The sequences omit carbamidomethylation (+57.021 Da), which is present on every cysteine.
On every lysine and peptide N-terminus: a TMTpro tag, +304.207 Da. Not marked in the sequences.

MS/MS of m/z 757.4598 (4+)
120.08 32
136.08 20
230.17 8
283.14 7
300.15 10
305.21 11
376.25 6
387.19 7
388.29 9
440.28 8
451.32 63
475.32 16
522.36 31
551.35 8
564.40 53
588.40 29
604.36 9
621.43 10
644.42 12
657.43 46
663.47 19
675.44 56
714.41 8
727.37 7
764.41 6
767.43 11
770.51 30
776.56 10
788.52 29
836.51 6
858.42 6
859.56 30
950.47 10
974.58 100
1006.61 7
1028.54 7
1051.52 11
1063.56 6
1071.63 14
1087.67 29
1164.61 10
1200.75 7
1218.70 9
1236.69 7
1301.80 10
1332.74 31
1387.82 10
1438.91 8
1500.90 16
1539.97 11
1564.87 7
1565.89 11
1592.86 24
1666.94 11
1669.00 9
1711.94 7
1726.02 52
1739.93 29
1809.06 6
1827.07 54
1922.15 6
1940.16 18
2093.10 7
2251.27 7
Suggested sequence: AVLSIADLLTGETKDDLVLK
Confidence in the match: very strong
Theoretical neutral mass: 3025.8096 Da
Bond coverage: 18 of 19
Species: Rattus norvegicus
Cleavage: one end was not made by the enzyme
Residues the ladder does not order: none
Peaks accounted for:
300.15 internal-IAD
305.21 whole tag
376.25 b1
387.19 internal-SIAD
451.32 y1
475.32 b2
564.40 y2
588.40 b3
657.43 b4-H2O
663.47 y3
675.44 b4
764.41 internal-TKDD
770.51 b5-H2O
776.56 y4
788.52 b5
859.56 b6
974.58 b7
1006.61 y6
1087.67 b8
1200.75 b9
1301.80 b10
1438.91 y7
1539.97 y8
1669.00 y9
1726.02 y10
1809.06 y11-H2O
1827.07 y11
1922.15 y12-H2O
1940.16 y12
2251.27 b16

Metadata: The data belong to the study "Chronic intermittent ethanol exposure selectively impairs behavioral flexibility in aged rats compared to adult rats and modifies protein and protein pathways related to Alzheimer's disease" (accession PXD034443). Organism: Rattus norvegicus. Recorded for this sample: material: hippocampus; time: aged (70 weeks old at start); tmt mix: ethanol gavage and water gavage rats; fraction: 14. Proteins were subjected to digestion with trypsin. The data come from Q Exactive HF.